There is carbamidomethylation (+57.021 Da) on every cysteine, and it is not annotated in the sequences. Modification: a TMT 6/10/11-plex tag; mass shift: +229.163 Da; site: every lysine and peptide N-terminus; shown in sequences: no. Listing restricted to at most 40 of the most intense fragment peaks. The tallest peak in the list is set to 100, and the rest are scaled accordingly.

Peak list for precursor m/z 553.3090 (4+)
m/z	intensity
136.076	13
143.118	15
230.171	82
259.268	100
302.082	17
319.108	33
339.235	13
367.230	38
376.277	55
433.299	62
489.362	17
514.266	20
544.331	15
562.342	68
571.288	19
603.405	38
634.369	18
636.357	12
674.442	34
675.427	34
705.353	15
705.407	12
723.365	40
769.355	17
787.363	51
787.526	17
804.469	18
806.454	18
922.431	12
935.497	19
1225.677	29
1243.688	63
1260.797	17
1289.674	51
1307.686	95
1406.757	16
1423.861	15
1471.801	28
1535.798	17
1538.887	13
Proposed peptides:
#1 HM(+15.99)GTDYKVEIEGK, probability 0.99
Modified residues: oxidation on M2
Formula: C89[13C]12H163N20[15N]3O29S
Theoretical neutral mass: 2209.2021 Da
Matched intensity: 69%
Cleavages seen: 12 of 12
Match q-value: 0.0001
Organism: Bacillus subtilis
Stretches of unproven order: none
Peak labels: Y immonium = 136.076 | intact tag = 230.171 | a1 = 339.235 | b1 = 367.230 | y1 = 376.277 | y2 = 433.299 | b2 = 514.266 | y3-H2O = 544.331 | y3 = 562.342 | b3 = 571.288 | internal DYK = 636.357 | y4 = 675.427 | b5-CH4SO = 723.365 | b5-H2O = 769.355 | b5 = 787.363 | y5 = 804.469 | b7-CH4SO = 1243.688 | y7 = 1260.797 | b7-H2O = 1289.674 | b7 = 1307.686 | b8 = 1406.757 | y8 = 1423.861 | b9-CH4SO = 1471.801 | b9 = 1535.798 | y9 = 1538.887

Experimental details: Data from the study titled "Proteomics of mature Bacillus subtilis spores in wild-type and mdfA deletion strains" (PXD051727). This sample is of Bacillus subtilis PY79 origin. Digest: trypsin. The instrument in this experiment was Orbitrap Fusion.